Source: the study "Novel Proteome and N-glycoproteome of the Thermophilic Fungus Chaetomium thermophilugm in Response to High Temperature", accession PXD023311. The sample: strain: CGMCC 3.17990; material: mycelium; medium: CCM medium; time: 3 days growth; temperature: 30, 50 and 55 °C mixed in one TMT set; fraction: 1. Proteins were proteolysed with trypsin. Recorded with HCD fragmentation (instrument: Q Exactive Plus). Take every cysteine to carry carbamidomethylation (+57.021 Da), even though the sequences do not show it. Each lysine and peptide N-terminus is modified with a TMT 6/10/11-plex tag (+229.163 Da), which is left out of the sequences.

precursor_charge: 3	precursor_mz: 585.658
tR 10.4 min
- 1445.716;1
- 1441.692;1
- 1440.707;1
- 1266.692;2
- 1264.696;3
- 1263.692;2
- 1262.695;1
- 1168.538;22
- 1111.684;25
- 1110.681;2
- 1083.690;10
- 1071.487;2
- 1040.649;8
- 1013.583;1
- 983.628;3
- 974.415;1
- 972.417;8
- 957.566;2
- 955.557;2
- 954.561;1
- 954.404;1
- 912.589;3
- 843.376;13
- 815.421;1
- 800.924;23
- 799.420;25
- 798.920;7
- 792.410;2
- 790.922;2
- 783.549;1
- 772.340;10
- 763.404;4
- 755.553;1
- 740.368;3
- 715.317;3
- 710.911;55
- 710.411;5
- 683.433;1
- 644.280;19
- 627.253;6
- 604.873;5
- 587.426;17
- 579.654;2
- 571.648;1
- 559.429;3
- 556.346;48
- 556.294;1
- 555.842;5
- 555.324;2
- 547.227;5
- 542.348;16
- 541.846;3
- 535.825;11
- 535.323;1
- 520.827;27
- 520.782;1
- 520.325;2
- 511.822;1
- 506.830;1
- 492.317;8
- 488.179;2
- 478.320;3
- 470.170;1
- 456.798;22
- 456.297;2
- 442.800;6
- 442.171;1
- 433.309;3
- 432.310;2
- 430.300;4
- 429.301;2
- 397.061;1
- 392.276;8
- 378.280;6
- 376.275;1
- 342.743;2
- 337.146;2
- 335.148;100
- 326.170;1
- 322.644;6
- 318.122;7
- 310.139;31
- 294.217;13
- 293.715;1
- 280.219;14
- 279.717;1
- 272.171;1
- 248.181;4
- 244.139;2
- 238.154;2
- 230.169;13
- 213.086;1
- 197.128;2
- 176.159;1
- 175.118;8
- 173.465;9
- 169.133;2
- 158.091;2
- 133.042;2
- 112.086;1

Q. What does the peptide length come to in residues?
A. It contains 12 residues.

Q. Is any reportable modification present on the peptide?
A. None to report.

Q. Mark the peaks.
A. 175.12 (y1); 335.15 (y2); 547.23 (y4); 644.28 (y5); 322.64 (y5++); 715.32 (y6); 772.34 (y7); 843.38 (y8); 972.42 (y9); 1071.49 (y10); 1168.54 (y11); 587.43 (b1); 294.22 (b1++); 342.74 (b2++); 783.55 (b3); 392.28 (b3++); 912.59 (b4); 456.80 (b4++); 983.63 (b5); 492.32 (b5++); 1040.65 (b6); 520.83 (b6++); 1111.68 (b7); 556.35 (b7++); 604.87 (b8++); 710.91 (b10++); 790.92 (b11++); 158.09 (y1-NH3); 318.12 (y2-NH3); 627.25 (y5-NH3); 954.40 (y9-H2O); 511.82 (b6-H2O++); 559.43 (a1); 755.55 (a3); 1083.69 (a7); 579.65 (precursor-H2O+++); 169.13 (internal PV-CO); 197.13 (internal PV); 213.09 (internal PD); 310.14 (internal PPD); 326.17 (internal PVE); 470.17 (internal PPDC); 112.09 (immonium R-NH3); 133.04 (immonium C(cam)); 230.17 (tag ion)

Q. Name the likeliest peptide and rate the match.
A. KPVEAGAPPDCR [99%]